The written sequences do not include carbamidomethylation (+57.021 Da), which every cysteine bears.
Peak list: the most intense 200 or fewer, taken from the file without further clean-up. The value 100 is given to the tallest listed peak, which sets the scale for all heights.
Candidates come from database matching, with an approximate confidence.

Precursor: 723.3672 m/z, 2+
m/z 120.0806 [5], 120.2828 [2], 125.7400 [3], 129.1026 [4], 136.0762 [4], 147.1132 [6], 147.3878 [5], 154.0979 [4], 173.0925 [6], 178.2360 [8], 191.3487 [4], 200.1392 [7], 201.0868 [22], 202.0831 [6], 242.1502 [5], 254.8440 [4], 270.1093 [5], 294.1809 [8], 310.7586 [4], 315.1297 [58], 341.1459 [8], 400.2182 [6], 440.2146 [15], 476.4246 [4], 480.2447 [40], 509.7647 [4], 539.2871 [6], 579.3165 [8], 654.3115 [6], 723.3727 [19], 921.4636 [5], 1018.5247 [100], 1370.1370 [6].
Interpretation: AENLPNEVVN[+0.9840]AFK (prob. 95%)
Modified residues: deamidation on N10 | Elemental formula: C64H100N16O22 | Precursor error: +0.0 ppm | Matched intensity: 74% | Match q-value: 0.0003 | Measured neutral mass: 1444.720 Da | Order not fixed by the main ion series: A1-E2, N6-V8, N10-A11
Annotation:
- 120.0806: imm. F
- 129.1026: y1-H2O
- 147.1132: y1
- 173.0925: a2
- 201.0868: b2
- 294.1809: y2
- 315.1297: b3
- 341.1459: int. PNE
- 440.2146: int. PNEV
- 480.2447: y4
- 509.7647: y9++
- 579.3165: y5
- 654.3115: int. PNEVVN[+0.9840]
- 921.4636: y8
- 1018.5247: y9

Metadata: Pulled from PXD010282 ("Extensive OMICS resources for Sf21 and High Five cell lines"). The study covers Spodoptera frugiperda and Trichoplusia ni. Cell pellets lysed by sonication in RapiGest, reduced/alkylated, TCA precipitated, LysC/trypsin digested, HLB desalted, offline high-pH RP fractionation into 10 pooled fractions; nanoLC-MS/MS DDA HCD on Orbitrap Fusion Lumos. The proteins underwent trypsin digestion. The software merged each recognised isotope cluster into one peak at charge 1.